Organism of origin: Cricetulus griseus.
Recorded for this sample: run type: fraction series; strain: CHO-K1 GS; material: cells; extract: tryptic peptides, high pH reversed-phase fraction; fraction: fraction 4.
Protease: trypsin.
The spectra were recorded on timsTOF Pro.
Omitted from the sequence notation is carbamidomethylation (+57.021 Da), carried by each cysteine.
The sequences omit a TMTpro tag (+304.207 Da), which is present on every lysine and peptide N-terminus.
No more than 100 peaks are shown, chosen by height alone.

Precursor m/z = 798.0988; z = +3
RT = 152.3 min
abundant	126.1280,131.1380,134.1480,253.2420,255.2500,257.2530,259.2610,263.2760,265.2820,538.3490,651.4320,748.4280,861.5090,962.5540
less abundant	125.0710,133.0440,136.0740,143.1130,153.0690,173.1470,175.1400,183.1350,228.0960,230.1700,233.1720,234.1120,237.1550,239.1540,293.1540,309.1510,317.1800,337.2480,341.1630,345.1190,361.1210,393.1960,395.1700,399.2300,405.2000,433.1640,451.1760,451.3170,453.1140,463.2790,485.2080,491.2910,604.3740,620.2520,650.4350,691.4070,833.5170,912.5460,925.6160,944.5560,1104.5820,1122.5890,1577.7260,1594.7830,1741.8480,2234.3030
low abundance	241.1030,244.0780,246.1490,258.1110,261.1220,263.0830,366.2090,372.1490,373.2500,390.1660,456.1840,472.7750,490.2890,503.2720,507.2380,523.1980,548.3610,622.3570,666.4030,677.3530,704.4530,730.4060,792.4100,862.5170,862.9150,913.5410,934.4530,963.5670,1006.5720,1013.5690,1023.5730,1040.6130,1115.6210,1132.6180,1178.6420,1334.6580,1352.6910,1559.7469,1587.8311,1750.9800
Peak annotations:
451.32 y(1)+
538.35 y(2)+
651.43 y(3)+
912.55 y(5)+
1040.61 y(6)+
491.29 b(1)+
604.37 b(2)+
691.41 b(3)+
748.43 b(4)+
861.51 b(5)+
962.55 b(6)+
1122.59 b(7)+
1352.69 b(9)+
1594.78 b(11)+
1741.85 b(12)+
1023.57 y(6)-NH3+
944.56 b(6)-H2O+
1104.58 b(7)-H2O+
1334.66 b(9)-H2O+
833.52 a(5)+
792.41 precursor-NH3+++
372.15 EQN internal
133.04 C(cam) immonium
126.13 reporter
131.14 reporter
134.15 reporter
862.52 b(5)+ M+1
Leading candidate: WLSGLTCTEQNFISK 99%
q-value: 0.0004
Order not fixed by the main ion series: T8-E9